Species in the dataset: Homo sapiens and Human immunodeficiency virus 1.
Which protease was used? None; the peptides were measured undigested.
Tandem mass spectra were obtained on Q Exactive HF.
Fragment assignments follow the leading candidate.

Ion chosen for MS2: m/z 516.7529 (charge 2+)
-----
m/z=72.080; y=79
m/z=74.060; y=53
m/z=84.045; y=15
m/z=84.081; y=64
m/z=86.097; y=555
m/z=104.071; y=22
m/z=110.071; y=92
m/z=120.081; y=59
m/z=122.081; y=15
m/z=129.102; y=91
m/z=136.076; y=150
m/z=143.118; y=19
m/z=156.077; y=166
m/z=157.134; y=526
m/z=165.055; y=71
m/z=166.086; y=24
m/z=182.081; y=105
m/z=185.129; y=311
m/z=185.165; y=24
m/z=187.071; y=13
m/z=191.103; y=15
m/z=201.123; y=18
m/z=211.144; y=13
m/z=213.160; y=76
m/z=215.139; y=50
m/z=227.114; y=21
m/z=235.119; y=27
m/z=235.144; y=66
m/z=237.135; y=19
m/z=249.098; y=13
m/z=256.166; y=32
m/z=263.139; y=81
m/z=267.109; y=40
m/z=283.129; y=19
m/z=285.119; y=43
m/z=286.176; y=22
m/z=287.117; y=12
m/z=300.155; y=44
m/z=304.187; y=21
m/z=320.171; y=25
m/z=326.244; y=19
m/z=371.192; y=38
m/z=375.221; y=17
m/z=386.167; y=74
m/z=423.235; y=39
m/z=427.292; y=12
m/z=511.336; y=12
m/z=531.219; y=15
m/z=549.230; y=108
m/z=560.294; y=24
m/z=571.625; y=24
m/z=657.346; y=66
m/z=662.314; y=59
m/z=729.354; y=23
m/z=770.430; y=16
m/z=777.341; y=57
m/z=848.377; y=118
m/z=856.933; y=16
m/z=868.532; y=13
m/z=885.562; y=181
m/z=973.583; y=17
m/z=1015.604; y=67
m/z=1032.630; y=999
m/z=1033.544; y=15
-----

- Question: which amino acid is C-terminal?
  Histidine (H)

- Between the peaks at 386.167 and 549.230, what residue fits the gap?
  The two peaks differ by 163.063; this matches tyrosine (Y), residue mass 163.063.

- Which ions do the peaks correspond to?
    74.06 Imm-T
  84.05 Imm-E-H2O
  86.10 Imm-L/I
  110.07 Imm-H
  136.08 Imm-Y
  156.08 y1
  157.13 a2
  185.13 b2
  187.07 internal AD
  256.17 b3
  267.11 y2-H2O
  285.12 y2
  300.16 internal LAD
  371.19 b4
  386.17 y3
  531.22 y4-H2O
  549.23 y4
  662.31 y5
  777.34 y6
  848.38 y7

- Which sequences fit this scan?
  ALADIYTEH
Reliability: secure

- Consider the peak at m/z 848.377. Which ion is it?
  What appears at m/z 848.377 is y7, namely the last 7 residues (ADIYTEH), charge 1+.

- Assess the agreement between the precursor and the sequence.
  m/z (calc) = 516.7535; error = -1.1 ppm.